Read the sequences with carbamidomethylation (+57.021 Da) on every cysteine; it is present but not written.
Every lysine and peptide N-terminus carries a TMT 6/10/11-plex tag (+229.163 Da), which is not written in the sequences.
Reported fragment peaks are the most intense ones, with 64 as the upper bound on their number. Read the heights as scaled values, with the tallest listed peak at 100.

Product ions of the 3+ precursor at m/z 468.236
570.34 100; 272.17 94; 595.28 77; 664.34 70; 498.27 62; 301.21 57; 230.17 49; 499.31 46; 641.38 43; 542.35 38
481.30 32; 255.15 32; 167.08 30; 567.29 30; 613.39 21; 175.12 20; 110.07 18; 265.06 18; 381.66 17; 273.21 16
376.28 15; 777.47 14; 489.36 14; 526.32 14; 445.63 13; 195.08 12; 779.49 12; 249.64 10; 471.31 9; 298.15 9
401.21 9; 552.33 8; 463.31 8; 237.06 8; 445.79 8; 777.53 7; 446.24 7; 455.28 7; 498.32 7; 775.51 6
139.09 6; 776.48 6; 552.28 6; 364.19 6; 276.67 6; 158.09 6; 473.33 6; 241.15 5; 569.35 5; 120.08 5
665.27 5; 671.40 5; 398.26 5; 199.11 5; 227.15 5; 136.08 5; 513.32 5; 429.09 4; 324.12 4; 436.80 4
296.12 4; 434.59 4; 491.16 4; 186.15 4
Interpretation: APTAAPS[+79.9663]PEPR
Est. probability: 99%
PTMs: phosphorylation on S7
Formula: C55[13C]4H97N15[15N]O21P
Explained intensity: 68%
Cleavages seen: 10 of 10
Precursor neutral mass: 1401.686 Da
Order not fixed by the main ion series: none
Ion assignments: y_1-NH3+ 158.09, y_1+ 175.12, internal-PT 199.11, cleaved tag 230.17, internal-PS[+79.9663]-CO 237.06, y_4++ 249.64, y_2-NH3+ 255.15, internal-PS[+79.9663] 265.06, y_2+ 272.17, a_1+ 273.21, b_1+ 301.21, y_6++ 381.66, b_2+ 398.26, y_3+ 401.21, a_3+ 471.31, b_3-H2O+ 481.30, internal-PS[+79.9663]PE 491.16, y_4+ 498.27, b_3+ 499.31, a_4+ 542.35, b_4-H2O+ 552.33, y_5-H3PO4+ 567.29, b_4+ 570.34, a_5+ 613.39, b_5+ 641.38, y_6-H3PO4+ 664.34, y_5+ 665.27

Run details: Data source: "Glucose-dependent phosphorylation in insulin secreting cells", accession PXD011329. The biological material was derived from Rattus norvegicus. The study asks how glucose stimulation changes protein phosphorylation and kinase activity over time in insulin-secreting rat beta-cells. INS-1E cells were exposed to high glucose (16.7 mM) or kept at low glucose (2.5 mM) for 5, 30 and 60 min. Samples were TMT10plex-multiplexed, so each run holds several conditions, and both phospho-enriched and non-enriched fractions were analysed. Conditions of this sample: strain: INS-1E; material: cell lysate; medium: Krebs-Ringer bicarbonate HEPES buffer; extract: TiO2 phosphopeptide-enriched; multiplexed conditions: high glucose 16.7 mM and low glucose 2.5 mM at 5, 30 and 60 min. Digested with trypsin. Analysis was carried out on LTQ Orbitrap Elite.